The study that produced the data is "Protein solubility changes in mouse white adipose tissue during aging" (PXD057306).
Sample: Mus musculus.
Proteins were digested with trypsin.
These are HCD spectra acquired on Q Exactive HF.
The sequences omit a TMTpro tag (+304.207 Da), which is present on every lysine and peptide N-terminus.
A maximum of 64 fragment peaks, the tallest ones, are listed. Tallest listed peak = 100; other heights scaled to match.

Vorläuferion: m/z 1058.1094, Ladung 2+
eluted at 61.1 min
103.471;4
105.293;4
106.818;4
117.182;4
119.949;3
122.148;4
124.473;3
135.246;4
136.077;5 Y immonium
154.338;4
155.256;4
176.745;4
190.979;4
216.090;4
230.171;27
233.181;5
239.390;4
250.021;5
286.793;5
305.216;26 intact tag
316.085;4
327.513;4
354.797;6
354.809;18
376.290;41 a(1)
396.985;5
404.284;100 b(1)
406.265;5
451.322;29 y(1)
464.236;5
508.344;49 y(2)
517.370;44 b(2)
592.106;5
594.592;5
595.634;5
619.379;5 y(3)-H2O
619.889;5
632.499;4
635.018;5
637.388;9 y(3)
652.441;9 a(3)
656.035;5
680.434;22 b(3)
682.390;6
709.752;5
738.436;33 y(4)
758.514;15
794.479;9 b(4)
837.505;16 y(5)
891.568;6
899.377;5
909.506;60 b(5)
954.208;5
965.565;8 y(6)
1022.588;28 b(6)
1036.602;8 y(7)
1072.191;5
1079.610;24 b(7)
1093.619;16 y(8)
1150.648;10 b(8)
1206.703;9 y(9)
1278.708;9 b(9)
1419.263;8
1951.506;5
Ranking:
1. VLYNDLGAQVTEGK (99%)
Modifications: only the fixed ones; Calculated monoisotopic mass: 2114.1869 Da; Mass error: +8.2 ppm; Bond coverage: 13 of 13; Species: Mus musculus; Neutral mass: 2114.204 Da